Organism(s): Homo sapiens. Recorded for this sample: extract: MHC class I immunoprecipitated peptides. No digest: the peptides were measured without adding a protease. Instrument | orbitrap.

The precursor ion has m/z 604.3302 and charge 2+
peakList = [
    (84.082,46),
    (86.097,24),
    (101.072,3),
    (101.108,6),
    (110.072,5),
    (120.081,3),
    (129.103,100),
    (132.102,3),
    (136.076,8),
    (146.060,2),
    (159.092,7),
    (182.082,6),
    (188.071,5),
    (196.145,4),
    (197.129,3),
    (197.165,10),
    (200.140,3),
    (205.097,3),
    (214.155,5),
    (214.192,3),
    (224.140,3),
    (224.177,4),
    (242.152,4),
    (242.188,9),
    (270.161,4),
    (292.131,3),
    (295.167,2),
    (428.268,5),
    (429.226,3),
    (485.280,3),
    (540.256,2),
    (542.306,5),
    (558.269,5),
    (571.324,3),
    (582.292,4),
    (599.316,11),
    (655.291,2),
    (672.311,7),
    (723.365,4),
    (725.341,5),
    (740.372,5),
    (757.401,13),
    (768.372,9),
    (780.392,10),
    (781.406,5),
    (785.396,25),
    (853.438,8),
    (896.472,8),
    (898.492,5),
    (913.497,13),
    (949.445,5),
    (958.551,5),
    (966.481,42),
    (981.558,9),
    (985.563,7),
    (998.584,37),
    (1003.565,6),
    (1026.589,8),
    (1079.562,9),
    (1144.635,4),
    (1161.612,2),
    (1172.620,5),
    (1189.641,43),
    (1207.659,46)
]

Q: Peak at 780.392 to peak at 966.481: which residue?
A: Observed 186.089, residue mass 186.079, matched to tryptophan (W).

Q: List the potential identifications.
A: KIWGGKENIY [99%]

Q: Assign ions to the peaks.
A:
84.082	imm. K-NH3
1207.659	precursor
966.481	y8
998.584	a9
86.097	imm. L/I
913.497	b8
780.392	y7
242.188	b2
1079.562	y9
136.076	imm. Y
896.472	b8-NH3
1026.589	b9
159.092	imm. W
101.108	a1
182.082	y1
428.268	b3
542.306	b5
949.445	y8-NH3
224.177	b2-H2O
723.365	y6
485.280	b4
429.226	internal WGGK
214.192	a2
295.167	y2

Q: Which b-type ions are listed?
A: b2, b3, b4, b5, b8 and b9.